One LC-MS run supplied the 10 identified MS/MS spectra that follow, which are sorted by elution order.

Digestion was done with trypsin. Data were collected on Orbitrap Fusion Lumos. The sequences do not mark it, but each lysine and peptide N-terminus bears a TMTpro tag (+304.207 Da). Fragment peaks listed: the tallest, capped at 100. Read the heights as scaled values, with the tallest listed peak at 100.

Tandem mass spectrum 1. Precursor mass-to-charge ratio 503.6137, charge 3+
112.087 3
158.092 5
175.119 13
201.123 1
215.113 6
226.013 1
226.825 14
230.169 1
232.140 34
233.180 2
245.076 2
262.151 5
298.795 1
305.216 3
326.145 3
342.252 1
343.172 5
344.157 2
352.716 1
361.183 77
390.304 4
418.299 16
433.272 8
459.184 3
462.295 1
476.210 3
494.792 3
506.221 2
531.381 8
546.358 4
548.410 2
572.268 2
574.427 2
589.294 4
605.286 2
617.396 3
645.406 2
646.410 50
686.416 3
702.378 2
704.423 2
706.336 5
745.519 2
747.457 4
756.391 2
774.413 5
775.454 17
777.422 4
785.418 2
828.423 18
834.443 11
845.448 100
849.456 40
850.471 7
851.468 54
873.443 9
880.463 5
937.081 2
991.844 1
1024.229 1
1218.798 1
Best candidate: QLASVTVEDSR
Est. probability: 0.90
Identified fragments: y1 = 175.119, b1 = 433.272, y1-NH3 = 158.092, y6 = 706.336, y2 = 262.151, b2 = 546.358, imm. R-NH3 = 112.087, b4-H2O = 686.416, whole tag = 305.216, b3 = 617.396, b4 = 704.423, y4 = 506.221, y5 = 605.286

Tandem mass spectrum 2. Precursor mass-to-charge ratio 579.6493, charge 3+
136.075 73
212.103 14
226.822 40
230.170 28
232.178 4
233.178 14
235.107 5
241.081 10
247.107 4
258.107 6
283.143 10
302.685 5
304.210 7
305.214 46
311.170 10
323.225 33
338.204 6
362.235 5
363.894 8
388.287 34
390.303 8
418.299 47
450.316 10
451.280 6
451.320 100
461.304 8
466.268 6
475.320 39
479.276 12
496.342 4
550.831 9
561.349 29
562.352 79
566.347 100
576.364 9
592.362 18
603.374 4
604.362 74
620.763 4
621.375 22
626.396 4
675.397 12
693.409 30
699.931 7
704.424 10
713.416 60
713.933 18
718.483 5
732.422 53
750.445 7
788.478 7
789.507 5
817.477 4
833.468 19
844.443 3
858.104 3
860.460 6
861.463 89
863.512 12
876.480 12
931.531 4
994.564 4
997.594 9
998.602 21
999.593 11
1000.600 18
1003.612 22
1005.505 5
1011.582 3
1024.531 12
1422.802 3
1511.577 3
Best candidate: IGEQEYFDK
Est. probability: 0.99
Identified fragments: y2 = 566.347, y1 = 451.320, b5 = 861.463, b3 = 604.362, imm. Y = 136.075, y3 = 713.416, b4 = 732.422, b1 = 418.299, whole tag = 305.214, b2 = 475.320, a5 = 833.468, y4 = 876.480, b6 = 1024.531, a4 = 704.424, a3 = 576.364, a1 = 390.303, internal EQ = 258.107, b5-NH3 = 844.443

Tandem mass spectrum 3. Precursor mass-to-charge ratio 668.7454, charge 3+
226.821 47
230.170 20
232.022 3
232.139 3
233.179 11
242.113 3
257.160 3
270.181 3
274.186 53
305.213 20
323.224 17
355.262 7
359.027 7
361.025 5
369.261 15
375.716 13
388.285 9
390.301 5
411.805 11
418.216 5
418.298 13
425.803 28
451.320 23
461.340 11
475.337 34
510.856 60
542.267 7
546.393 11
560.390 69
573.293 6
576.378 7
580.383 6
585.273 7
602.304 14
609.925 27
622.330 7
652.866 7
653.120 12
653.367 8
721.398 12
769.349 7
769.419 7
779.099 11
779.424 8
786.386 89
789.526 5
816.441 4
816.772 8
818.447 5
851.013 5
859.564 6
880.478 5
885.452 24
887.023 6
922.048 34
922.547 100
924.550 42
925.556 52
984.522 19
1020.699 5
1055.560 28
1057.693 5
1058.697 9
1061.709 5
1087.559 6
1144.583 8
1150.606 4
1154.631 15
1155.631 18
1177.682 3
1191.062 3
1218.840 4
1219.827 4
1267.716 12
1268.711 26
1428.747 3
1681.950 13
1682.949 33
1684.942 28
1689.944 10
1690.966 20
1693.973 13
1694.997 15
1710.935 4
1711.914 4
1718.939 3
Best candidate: KLVAVVPSPSWGR
Est. probability: 0.99
Identified fragments: y7 = 786.386, b5²⁺ = 560.390, b4²⁺ = 510.856, b3²⁺ = 475.337, y10 = 1055.560, b2²⁺ = 425.803, b6²⁺ = 609.925, y8 = 885.452, whole tag = 305.213, y9 = 984.522, y11 iso1 = 1155.631, b1²⁺ = 369.261, y11 = 1154.631, y5 = 602.304, y12 = 1267.716, y5-NH3 = 585.273, b4 = 1020.699, y3 = 418.216, b6 = 1218.840, y2 = 232.139, internal VAV = 270.181

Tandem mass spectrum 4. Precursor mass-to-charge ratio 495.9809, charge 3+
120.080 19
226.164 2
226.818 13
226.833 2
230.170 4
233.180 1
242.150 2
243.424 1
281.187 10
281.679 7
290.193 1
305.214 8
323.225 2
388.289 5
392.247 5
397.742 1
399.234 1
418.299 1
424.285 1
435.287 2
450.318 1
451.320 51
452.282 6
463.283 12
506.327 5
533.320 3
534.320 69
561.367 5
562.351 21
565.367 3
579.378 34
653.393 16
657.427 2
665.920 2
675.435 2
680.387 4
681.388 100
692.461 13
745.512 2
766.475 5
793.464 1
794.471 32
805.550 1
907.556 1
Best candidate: SAAFLLQK
Est. probability: 0.99
Identified fragments: b4 = 681.388, b3 = 534.320, y1 = 451.320, y2 = 579.378, b5 = 794.471, y2-NH3 = 562.351, imm. F = 120.080, a4 = 653.393, y3 = 692.461, b2 = 463.283, whole tag = 305.214, y2-NH3²⁺ = 281.679, y2-H2O = 561.367, a3 = 506.327, b1 = 392.247, a5 = 766.475, a2 = 435.287, y1²⁺ = 226.164, internal LQ = 242.150, y3-NH3 = 675.435, y2²⁺ = 290.193, b6 = 907.556, y4 = 805.550

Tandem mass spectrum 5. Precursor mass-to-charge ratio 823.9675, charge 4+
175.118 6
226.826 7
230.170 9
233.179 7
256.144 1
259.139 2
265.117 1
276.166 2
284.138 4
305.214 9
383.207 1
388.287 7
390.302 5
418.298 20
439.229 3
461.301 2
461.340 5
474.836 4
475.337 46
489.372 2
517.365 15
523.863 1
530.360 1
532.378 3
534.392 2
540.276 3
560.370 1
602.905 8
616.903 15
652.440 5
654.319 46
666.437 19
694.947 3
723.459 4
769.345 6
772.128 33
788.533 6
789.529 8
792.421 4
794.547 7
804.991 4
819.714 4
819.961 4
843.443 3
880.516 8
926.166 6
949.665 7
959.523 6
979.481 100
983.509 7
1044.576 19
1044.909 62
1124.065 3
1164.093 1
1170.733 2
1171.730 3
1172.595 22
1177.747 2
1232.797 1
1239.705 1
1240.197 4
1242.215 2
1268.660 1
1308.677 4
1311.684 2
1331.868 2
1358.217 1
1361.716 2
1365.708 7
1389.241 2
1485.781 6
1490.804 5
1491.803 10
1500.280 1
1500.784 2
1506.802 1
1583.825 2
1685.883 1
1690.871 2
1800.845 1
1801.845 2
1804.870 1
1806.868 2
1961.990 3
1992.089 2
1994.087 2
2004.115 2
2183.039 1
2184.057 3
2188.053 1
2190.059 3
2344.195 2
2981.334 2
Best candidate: LVKPWVGGYTGKDPLDNTYTR
Est. probability: 0.99
Identified fragments: y8 = 979.481, b3²⁺ = 475.337, y5 = 654.319, b13³⁺ = 772.128, y18²⁺ = 1172.595, b1 = 418.298, b6²⁺ = 666.437, b5²⁺ = 616.903, b2 = 517.365, whole tag = 305.214, b16³⁺ = 880.516, b3 = 949.665, y1 = 175.118, y6 = 769.345, y19³⁺ = 926.166, a1 = 390.302, precursor-NH3⁴⁺ iso1 = 819.961, b8²⁺ = 723.459, y11²⁺ = 792.421, precursor-NH3⁴⁺ = 819.714, b9²⁺ = 804.991, internal PW = 284.138, y4 = 540.276, b7²⁺ = 694.947, y3 = 439.229, y15 = 1961.990, y17²⁺ = 1124.065, internal VK = 532.378, y18 = 2344.195, y11 = 1583.825, a2 = 489.372, y2 = 276.166, y2-NH3 = 259.139, b6 = 1331.868, y18-NH3²⁺ = 1164.093, b5 = 1232.797, internal PW-CO = 256.144, internal KP = 530.360, b4²⁺ = 523.863, internal PWV = 383.207, internal YT = 265.117

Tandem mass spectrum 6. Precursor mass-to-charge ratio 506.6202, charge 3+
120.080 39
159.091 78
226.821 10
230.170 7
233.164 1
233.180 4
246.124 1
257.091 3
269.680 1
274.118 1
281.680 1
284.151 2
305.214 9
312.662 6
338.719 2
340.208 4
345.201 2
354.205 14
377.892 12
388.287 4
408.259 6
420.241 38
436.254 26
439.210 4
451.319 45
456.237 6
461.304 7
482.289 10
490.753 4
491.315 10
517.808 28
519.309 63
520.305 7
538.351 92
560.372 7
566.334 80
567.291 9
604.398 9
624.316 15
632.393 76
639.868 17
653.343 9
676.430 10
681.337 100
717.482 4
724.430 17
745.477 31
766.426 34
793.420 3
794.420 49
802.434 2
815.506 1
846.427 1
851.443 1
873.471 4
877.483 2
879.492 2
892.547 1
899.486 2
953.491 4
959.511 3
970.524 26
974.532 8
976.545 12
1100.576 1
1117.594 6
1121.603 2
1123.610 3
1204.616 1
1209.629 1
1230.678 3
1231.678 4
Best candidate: MMGGLWSK
Est. probability: 0.99
Identified fragments: b4 = 681.337, y2 = 538.351, imm. W = 159.091, b5 = 794.420, y1 = 451.319, a5 = 766.426, b1 = 436.254, y3 = 724.430, b3 = 624.316, y3-NH3²⁺ = 354.205, a4 = 653.343, b2 = 567.291, whole tag = 305.214, a1 = 408.259, internal WS-CO = 246.124, y2²⁺ = 269.680, internal WS = 274.118
Further peaks fit a co-eluting peptide: DVILFPAMRPQK (4+), giving b2 = 519.309, b3 = 632.393, y3 = 676.430, b4 = 745.477, b5 = 892.547

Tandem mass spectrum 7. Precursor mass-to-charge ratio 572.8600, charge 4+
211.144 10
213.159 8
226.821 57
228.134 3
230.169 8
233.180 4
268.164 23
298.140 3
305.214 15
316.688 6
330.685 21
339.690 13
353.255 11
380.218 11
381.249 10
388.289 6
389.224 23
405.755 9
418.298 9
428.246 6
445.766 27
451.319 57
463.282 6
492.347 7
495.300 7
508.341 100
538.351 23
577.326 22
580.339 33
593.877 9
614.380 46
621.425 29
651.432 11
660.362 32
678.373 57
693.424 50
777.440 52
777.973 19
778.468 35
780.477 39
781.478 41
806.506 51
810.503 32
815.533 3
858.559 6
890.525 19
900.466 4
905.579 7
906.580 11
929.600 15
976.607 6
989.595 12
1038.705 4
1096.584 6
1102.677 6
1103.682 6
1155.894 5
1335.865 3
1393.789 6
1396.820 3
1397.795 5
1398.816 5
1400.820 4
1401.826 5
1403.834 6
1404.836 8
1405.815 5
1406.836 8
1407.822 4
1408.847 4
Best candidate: GTNTVIVLPIGIGQLGK
Est. probability: 0.99
Identified fragments: y2 = 508.341, y1 = 451.319, b4 = 678.373, b5 = 777.440, y5 = 806.506, b4-H2O = 660.362, y3 = 621.425, internal PIG = 268.164, b3 = 577.326, b6 = 890.525, whole tag = 305.214, b7 = 989.595, internal LPIG = 381.249, y9²⁺ = 593.877, internal NTVI = 428.246, b2 = 463.282, b8 iso1 = 1103.682, y7 = 976.607, b8 = 1102.677, internal GIG = 228.134

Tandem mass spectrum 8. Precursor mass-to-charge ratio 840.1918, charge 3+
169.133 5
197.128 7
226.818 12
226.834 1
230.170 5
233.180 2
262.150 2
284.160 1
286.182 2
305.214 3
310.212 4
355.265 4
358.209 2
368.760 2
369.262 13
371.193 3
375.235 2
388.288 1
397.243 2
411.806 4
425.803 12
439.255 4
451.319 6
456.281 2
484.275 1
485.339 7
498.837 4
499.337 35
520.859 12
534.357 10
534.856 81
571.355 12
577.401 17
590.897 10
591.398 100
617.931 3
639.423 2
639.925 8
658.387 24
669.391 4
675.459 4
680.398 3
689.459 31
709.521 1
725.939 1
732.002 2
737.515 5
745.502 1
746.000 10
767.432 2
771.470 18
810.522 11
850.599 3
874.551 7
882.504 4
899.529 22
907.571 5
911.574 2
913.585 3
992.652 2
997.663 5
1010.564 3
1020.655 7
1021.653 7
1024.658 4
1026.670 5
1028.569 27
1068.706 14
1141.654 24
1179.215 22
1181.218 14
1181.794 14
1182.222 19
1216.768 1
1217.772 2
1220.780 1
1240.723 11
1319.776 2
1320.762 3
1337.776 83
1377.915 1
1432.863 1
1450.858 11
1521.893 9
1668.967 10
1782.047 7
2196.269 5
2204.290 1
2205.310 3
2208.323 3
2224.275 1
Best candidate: KIFALPVIEQISPVLSR
Est. probability: 0.99
Identified fragments: b5²⁺ = 591.398, y12 = 1337.776, b4²⁺ = 534.856, b3²⁺ = 499.337, b7²⁺ = 689.459, y9 = 1028.569, y10 = 1141.654, y6 = 658.387, y8 = 899.529, y7 = 771.470, b5 = 1181.794, b4 = 1068.706, b1²⁺ = 369.262, b2²⁺ = 425.803, y5 = 571.355, b9²⁺ = 810.522, y13 = 1450.858, y11 = 1240.723, y15 = 1668.967, b8²⁺ = 746.000, y14 = 1521.893, b6²⁺ = 639.925, y16 = 1782.047, b10²⁺ = 874.551, internal PV = 197.128, b3 = 997.663, b1 = 737.515, internal PV-CO = 169.133, internal PVIE = 439.255, internal LPV = 310.212, y12²⁺ = 669.391, y8-NH3 = 882.504, y9-H2O = 1010.564, b2 = 850.599, whole tag = 305.214, internal PVIEQI = 680.398, internal IEQ = 371.193, y2 = 262.150, y3-NH3 = 358.209, y3 = 375.235, internal ISPV = 397.243, y5²⁺ = 286.182, y12-H2O = 1319.776, internal IEQI = 484.275, a1 = 709.521, y13²⁺ = 725.939, internal SPV = 284.160, b7 = 1377.915

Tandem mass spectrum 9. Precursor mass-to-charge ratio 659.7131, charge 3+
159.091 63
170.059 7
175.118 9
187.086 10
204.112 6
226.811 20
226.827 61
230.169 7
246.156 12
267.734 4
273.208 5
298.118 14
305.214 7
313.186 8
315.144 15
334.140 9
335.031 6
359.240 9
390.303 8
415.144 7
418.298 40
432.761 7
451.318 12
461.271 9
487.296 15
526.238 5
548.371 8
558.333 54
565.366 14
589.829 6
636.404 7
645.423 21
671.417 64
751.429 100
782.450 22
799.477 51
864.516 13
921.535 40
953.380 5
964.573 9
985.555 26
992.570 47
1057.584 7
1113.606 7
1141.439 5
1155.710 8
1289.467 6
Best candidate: IFADLGAWQIAQLAR
Est. probability: 0.99
Identified fragments: b4 = 751.429, y6 = 671.417, imm. W = 159.091, y5 = 558.333, y7 = 799.477, b7 = 992.570, b1 = 418.298, b6 = 921.535, y8 = 985.555, y7-NH3 = 782.450, internal WQ = 315.144, y4 = 487.296, b2 = 565.366, b5 = 864.516, y2 = 246.156, y1 = 175.118, y3 = 359.240, internal FAD = 334.140, a7 = 964.573, internal QIA = 313.186, a1 = 390.303, whole tag = 305.214, y10 = 1113.606, b3 = 636.404

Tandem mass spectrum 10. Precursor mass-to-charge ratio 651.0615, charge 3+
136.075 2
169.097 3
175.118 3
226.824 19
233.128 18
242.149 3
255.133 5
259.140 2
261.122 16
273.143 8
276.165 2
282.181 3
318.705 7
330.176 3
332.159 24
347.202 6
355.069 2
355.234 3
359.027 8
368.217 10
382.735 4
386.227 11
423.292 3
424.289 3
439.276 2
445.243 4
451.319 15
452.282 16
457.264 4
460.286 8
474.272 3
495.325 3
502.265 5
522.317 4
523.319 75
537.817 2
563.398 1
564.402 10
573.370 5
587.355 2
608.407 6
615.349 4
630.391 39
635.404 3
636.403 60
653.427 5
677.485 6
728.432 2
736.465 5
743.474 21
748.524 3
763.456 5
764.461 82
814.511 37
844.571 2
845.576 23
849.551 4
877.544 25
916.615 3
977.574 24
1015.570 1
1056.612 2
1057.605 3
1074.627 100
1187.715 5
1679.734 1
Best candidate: FAIQIPYALGIIATR
Est. probability: 0.99
Identified fragments: y10 = 1074.627, b4 = 764.461, b2 = 523.319, b3 = 636.403, y6 = 630.391, y8 = 814.511, b5 = 877.544, internal PYA = 332.159, y9 = 977.574, y7 = 743.474, internal PY-CO = 233.128, b1 = 452.282, internal PY = 261.122, y4 = 460.286, y3 = 347.202, a3 = 608.407, a4 = 736.465, y11 = 1187.715, y5 = 573.370, internal QIPY = 502.265, internal IPYA = 445.243, internal PYALGI = 615.349, a5 = 849.551, y1 = 175.118, internal IQI = 355.234, internal IQ = 242.149, a1 = 424.289, y3-NH3 = 330.176, a2 = 495.325, y10-NH3 = 1057.605, y2 = 276.165, y10²⁺ = 537.817, imm. Y = 136.075, y2-NH3 = 259.140, y10-H2O = 1056.612